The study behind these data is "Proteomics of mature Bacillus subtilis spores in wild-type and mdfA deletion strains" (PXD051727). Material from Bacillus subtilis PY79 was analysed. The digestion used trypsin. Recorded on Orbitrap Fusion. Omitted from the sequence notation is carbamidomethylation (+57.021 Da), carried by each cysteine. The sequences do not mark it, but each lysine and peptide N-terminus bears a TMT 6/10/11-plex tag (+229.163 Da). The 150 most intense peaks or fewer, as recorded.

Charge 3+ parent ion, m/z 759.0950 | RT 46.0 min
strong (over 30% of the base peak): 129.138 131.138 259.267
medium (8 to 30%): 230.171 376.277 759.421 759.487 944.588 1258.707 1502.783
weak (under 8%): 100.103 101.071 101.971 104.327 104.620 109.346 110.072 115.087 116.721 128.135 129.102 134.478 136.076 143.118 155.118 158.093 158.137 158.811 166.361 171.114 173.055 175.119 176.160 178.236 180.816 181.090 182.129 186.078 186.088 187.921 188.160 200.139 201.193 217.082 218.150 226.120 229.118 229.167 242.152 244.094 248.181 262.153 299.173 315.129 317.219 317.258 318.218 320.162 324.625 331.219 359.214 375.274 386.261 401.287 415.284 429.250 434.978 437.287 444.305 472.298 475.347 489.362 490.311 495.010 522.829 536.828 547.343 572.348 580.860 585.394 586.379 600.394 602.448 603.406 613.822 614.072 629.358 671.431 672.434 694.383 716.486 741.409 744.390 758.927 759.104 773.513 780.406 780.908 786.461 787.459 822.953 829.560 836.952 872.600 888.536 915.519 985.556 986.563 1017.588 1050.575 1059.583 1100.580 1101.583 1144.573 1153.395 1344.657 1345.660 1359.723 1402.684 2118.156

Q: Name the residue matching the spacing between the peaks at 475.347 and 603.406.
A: The residue mass of glutamine (Q) is 128.059, which matches the gap of 128.059.

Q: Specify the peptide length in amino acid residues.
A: Length: 14 residues.

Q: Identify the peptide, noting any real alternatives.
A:
1. EIKDQADEN[Deamidated]GIQVK	0.99

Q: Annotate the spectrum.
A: reporter ion at 129.138, reporter ion at 131.138, intact tag at 230.171, b4 at 944.588, y1 at 376.277, b7 at 1258.707, b9 at 1502.783, y2 at 475.347, b10++ at 780.406, b1 at 359.214, y3 at 603.406, y5 at 773.513, y3-NH3 at 586.379, b2 at 472.298, b5++ at 536.828, a1 at 331.219, precursor+++ at 759.104, reporter ion at 128.135, y6 at 888.536, a2 at 444.305, y4 at 716.486, b6++ at 572.348, y7 at 1017.588, b3 at 829.560, b10++ 13C at 780.908, b11++ at 836.952, b8++ at 694.383, y3-H2O at 585.394, b3++ at 415.284, int GIQ at 299.173, int DQA at 315.129, imm(Q) at 101.071

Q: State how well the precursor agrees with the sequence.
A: The calculated value is m/z 759.0965, and the resulting error is -1.9 ppm.

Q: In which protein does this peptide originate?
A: Ribosomal silencing factor RsfS (rsfS, P54457), residues 54 to 67.

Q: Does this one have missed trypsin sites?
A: Number missed: 1, directly after K3.